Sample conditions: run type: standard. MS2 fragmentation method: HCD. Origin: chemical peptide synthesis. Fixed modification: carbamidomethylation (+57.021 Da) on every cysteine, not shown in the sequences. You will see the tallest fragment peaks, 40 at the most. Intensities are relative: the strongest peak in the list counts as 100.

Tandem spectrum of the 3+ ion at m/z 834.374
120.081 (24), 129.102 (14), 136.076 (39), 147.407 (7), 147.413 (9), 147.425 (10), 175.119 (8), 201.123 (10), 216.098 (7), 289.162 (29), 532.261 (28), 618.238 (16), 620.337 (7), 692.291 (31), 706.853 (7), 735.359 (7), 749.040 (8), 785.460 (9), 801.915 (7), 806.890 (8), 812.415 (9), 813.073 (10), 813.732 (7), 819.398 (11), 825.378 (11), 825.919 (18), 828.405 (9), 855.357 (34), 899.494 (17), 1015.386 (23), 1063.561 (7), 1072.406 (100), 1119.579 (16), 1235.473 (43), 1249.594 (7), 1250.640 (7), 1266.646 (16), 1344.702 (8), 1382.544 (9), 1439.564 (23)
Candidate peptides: {"VTGKNALTNYGFYGCYCGWGGR": "99%"}
Formula: C111H157N31O32S2
Calculated monoisotopic mass: 2500.1052 Da
Intensity explained: 72%
Cleavages seen: 12 of 21
Measured neutral mass: 2500.100 Da
Assigned peaks: {"120.08": "imm F", "136.08": "imm Y", "175.12": "y1+", "201.12": "b2+", "216.10": "int TN", "289.16": "y3+", "532.26": "y5+", "618.24": "y10++", "692.29": "y6+", "735.36": "b14-NH3++", "855.36": "y7+", "899.49": "b9+", "1015.39": "y8+", "1072.41": "y9+", "1119.58": "b11+", "1235.47": "y10+", "1266.65": "b12+", "1382.54": "y11+", "1439.56": "y12+"}